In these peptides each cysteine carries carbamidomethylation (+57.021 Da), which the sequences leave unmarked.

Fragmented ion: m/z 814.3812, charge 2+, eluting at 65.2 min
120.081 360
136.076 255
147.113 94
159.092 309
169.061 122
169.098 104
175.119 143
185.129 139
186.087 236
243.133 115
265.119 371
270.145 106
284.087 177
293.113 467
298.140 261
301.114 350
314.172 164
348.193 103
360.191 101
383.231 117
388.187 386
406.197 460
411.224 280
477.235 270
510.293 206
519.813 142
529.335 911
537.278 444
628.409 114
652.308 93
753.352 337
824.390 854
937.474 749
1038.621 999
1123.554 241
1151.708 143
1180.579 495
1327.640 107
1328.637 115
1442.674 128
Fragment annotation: 120.081 (imm(F)), 159.092 (imm(W)), 169.061 (b2-NH3), 175.119 (y1), 185.129 (LA internal), 186.087 (b2), 284.087 (b3-NH3), 301.114 (b3), 537.278 (y5), 652.308 (y6), 753.352 (y7), 824.390 (y8), 937.474 (y9), 1123.554 (y10), 1180.579 (y11), 1327.640 (y12), 1328.637 (y12+i), 1442.674 (y13)
Assignment: GQDFGWLATDTGFGR (confidence 99%)
Chemical formula: C73H102N20O23
Calculated mass: 1626.7427 Da
Precursor mass error: +3.2 ppm
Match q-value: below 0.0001
Residues the ladder does not order: G1-Q2, T11-G14
Looks chimeric with: EYLALPAEIVPATIK, charge 2, m/z 814.47; its peaks: 147.113 (y1), 293.113 (b2), 406.197 (b3), 477.235 (b4), 529.335 (y5), 1038.621 (y10), 1151.708 (y11)

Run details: Cleaved with trypsin. The spectra were recorded with HCD fragmentation.